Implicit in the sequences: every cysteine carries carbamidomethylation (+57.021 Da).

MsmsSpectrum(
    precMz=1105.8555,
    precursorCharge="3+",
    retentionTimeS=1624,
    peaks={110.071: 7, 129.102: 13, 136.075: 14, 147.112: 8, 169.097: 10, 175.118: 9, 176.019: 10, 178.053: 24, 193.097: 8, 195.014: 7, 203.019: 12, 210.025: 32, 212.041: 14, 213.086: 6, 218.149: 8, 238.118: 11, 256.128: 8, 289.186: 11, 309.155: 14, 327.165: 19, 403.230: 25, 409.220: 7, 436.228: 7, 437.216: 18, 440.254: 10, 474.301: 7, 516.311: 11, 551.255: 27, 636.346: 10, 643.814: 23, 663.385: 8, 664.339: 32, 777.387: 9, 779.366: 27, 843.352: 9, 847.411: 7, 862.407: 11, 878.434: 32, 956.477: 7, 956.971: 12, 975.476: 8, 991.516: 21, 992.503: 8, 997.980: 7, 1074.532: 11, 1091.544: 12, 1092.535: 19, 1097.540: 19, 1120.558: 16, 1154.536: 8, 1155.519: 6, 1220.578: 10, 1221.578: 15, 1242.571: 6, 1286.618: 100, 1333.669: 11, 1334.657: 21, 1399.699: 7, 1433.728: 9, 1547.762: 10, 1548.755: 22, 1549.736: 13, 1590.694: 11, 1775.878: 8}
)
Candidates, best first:
1. GYESPTLSKDYEGYPASAIPDVQEEDTVVR 0.90
Theoretical neutral mass: 3314.5467 Da | Explained intensity: 26% | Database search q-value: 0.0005 | Measured neutral mass: 3314.545 Da | Residues whose order the peaks leave open: G1-Y14, P15-A18, P20-D21, E24-D26, T27-V29
Peak annotations:
1286.618 → y11
643.814 → y11++
327.165 → internal-PASA
136.075 → immonium Y
238.118 → internal-PAS-H2O
1074.532 → y9
1590.694 → b14
175.118 → y1
256.128 → internal-PAS
975.476 → y8
193.097 → a2
847.411 → y7
474.301 → y4
1399.699 → y12
Looks chimeric with: LGEHNIDVLEGNEQFINAAK [z=2] - y1 147.112, y2 218.149, y3 289.186, y4 403.230, b4 437.216, y5 516.311, b5 551.255, b6 664.339, b7 779.366, b8 878.434, b9 991.516, y10 1091.544, b10 1120.558, y12 1333.669, y14 1547.762

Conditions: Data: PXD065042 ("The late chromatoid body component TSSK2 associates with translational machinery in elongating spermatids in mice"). Sampled organism(s): Mus musculus. The sample: strain: C57BL/6; material: testis lysate; treatment: anti-TSSK2 immunoprecipitation; extract: co-immunoprecipitation on Protein G beads. Enzymatic digestion was performed using trypsin. Fragmentation was carried out by HCD, with Q Exactive HF as the instrument.